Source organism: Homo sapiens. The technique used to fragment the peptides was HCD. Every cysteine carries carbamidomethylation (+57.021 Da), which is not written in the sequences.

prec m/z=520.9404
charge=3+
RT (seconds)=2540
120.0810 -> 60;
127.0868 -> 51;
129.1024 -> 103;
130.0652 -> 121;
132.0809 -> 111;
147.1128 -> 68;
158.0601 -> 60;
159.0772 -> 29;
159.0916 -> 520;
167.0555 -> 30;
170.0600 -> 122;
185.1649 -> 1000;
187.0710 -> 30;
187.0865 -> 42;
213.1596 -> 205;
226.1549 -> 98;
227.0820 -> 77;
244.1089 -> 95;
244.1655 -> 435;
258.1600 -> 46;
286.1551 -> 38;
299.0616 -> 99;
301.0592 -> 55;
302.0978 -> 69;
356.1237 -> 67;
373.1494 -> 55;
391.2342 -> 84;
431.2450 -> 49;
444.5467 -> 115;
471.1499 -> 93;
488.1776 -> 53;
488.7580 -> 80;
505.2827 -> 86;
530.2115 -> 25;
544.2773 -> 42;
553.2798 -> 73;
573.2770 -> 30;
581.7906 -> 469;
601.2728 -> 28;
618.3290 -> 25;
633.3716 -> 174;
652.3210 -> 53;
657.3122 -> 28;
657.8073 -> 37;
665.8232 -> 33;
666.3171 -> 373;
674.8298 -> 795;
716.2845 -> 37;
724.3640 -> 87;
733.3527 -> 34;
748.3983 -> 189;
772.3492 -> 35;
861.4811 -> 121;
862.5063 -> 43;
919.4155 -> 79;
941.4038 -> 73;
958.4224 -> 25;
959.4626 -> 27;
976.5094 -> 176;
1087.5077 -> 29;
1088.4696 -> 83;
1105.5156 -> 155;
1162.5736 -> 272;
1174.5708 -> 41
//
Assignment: LVWGEDLDKNFPK (firm, 99%)
Modified residues: none
Molecular formula: C73H109N17O21
Calculated mass: 1559.7984 Da
Mass error: +0.6 ppm
Explained intensity: 75%
Cleavages seen: 11 of 12
Species: Homo sapiens
Measured neutral mass: 1559.799 Da
Interpreted peaks: 147.1128 = y1 | 244.1655 = y2 | 391.2342 = y3 | 633.3716 = y5 | 748.3983 = y6 | 861.4811 = y7 | 431.2450 = y7++ | 976.5094 = y8 | 488.7580 = y8++ | 553.2798 = y9++ | 1162.5736 = y10 | 581.7906 = y10++ | 674.8298 = y11++ | 724.3640 = y12++ | 213.1596 = b2 | 129.1024 = y1-H2O | 226.1549 = y2-H2O | 544.2773 = y9-H2O++ | 573.2770 = y10-NH3++ | 665.8232 = y11-H2O++ | 666.3171 = y11-NH3++ | 185.1649 = a2 | 159.0772 = int(GE-CO) | 187.0710 = int(GE) | 244.1089 = int(WG) | 258.1600 = int(VW-CO) | 286.1551 = int(VW) | 302.0978 = int(GED) | 373.1494 = int(WGE) | 488.1776 = int(WGED) | 120.0810 = Imm-F | 159.0916 = Imm-W